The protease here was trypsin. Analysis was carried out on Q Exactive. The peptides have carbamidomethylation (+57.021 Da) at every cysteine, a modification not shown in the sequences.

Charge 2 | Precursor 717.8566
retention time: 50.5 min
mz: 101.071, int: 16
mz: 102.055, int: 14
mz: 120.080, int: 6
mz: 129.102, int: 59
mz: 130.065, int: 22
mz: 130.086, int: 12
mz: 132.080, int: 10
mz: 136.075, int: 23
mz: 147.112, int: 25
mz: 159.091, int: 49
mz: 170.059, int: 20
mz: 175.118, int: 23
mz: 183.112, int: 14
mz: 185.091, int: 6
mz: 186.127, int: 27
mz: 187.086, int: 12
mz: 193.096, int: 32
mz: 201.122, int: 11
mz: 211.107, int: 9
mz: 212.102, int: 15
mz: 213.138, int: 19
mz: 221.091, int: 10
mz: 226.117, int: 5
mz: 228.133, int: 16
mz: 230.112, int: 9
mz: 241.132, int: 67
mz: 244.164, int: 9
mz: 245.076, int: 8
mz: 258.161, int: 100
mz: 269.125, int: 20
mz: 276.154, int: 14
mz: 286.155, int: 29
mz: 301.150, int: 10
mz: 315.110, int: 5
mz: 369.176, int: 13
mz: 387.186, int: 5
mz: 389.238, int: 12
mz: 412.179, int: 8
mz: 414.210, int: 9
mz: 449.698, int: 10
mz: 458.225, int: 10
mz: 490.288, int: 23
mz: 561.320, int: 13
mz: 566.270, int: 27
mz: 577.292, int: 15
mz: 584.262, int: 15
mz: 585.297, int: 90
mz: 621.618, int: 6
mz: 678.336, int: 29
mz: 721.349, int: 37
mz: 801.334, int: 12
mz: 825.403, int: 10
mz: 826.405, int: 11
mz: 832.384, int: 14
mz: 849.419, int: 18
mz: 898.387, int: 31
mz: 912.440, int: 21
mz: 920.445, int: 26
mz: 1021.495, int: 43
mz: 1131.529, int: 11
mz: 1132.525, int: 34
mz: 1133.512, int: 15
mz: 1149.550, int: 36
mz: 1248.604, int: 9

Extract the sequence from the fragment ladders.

Precursor (2+) at m/z 717.8566: neutral mass 1433.699 Da.

y-ion series, C-terminus onward, starting at 19.018 (water plus a proton):
y1 147.112: +128.094 = K
y2 276.154: +129.042 = E
y3 389.238: +113.084 = L/I
y4 490.288: +101.050 = T
y5 561.320: +71.032 = A
y6 721.349: +160.029 = C(+57.02)
y7 849.419: +128.070 = Q
y8 920.445: +71.026 = A
y9 1021.495: +101.050 = T
y10 1149.550: +128.055 = Q
y11 1248.604: +99.054 = V
Difference between MH+ and the last y ion: 186.10 = W

b series read N-terminus first; origin at a proton (1.007):
b2 286.155: +285.148 = a gap that fits E + R, or V + W (order open)
b3 414.210: +128.055 = Q

Result: WVQTAQCATIEK, 1433.697 Da (calculated). These steps cannot tell L from I.

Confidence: confident, 99%
Matched peaks:
m/z 258.161: a2
m/z 129.102: y1-H2O
m/z 159.091: immonium W
m/z 1021.495: y9
m/z 721.349: y6
m/z 1149.550: y10
m/z 1132.525: y10-NH3
m/z 286.155: b2
m/z 566.270: y10-H2O²⁺
m/z 920.445: y8
m/z 147.112: y1
m/z 490.288: y4
m/z 849.419: y7
m/z 228.133: internal-VQ
m/z 101.071: immonium Q
m/z 212.102: internal-QT-H2O
m/z 276.154: y2
m/z 102.055: immonium E
m/z 832.384: y7-NH3
m/z 561.320: y5
m/z 389.238: y3
m/z 130.086: y1-NH3
m/z 1131.529: y10-H2O
m/z 301.150: internal-QTA
m/z 414.210: b3
m/z 1248.604: y11
m/z 230.112: internal-QT